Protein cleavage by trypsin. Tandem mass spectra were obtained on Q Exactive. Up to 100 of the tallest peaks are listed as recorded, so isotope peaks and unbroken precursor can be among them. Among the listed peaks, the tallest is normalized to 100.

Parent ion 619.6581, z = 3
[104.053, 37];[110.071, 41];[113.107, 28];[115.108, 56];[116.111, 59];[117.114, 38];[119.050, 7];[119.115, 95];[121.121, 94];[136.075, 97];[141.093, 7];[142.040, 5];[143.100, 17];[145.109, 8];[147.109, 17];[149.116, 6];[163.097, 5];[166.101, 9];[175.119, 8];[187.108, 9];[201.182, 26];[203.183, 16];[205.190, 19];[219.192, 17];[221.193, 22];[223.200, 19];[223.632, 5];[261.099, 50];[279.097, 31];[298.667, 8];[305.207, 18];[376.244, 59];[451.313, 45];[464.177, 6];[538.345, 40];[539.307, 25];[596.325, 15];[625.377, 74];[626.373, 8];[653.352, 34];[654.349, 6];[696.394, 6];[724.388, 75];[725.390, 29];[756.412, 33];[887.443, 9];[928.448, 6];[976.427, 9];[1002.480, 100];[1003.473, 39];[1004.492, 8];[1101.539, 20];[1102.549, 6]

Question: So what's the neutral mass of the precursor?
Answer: It comes to 1855.952 Da, via (m/z − 1.00728) × 3.

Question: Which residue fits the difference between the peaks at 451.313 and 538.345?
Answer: Subtraction gives 87.032, which matches the residue mass of serine (S) (87.032).

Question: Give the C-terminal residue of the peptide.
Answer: Lysine (K).

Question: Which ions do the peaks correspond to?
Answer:
451.313,y(1) +K[+304.2054]
538.345,y(2) +S
625.377,y(3) +S
756.412,y(4) +M
376.244,b(1) +[+304.2054]-A
539.307,b(2) +Y
596.325,b(3) +G
653.352,b(4) +G
724.388,b(5) +A
887.443,b(6) +Y
1002.480,b(7) +D
1101.539,b(8) +V
696.394,a(5)
104.053,M immonium
136.075,Y immonium
305.207,intact tag
113.107,reporter ion
115.108,reporter ion
116.111,reporter ion
117.114,reporter ion
119.115,reporter ion
121.121,reporter ion
725.390,b(5) M+1
1102.549,b(8) M+1

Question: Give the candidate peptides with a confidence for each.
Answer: [+304.2054]-AYGGAYDVMSSK[+304.2054] 99%

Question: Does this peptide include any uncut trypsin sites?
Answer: No, none.

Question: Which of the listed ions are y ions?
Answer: y1, y2, y3 and y4.

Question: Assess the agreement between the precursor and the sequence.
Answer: The mass error is -4.0 ppm, as the calculated m/z is 619.6606.